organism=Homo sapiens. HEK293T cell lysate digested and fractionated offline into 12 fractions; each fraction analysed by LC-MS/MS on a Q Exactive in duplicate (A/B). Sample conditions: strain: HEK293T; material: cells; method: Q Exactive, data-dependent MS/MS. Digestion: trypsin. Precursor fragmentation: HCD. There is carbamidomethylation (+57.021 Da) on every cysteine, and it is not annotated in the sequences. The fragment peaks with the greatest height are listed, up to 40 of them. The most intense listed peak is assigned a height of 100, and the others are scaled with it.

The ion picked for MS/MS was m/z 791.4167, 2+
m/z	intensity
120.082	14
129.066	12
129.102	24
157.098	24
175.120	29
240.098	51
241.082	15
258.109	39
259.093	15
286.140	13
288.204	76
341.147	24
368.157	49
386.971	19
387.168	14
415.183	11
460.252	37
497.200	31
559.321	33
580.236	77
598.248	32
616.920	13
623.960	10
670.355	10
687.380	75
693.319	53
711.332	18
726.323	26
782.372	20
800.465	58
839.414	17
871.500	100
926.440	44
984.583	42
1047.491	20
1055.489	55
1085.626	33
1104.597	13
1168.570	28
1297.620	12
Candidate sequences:
* [Gln->pyro-Glu]-QQQETLAIQVGDLR	99%
PTMs: cyclisation to pyroglutamate on the N-terminus; Intensity explained: 67%; Protein's organism: Homo sapiens; Residues the ladder does not order: Q1-Q2, G11-D12
Assignments: y1 (175.120) | b2 (240.098) | int(QE) (258.109) | y2 (288.204) | b3 (368.157) | y4 (460.252) | b4 (497.200) | y5 (559.321) | b5-H2O (580.236) | b5 (598.248) | y6-NH3 (670.355) | y6 (687.380) | b6-H2O (693.319) | b6 (711.332) | b7 (782.372) | y7 (800.465) | y8 (871.500) | y9 (984.583) | y10 (1085.626)
Further peaks fit a co-eluting peptide: GVEELESLCEVYR [z=2] - b2 (157.098) | b3 (286.140) | b4 (415.183) | y5 (726.323) | y6 (839.414) | y7 (926.440) | y8 (1055.489) | y9 (1168.570) | y10 (1297.620)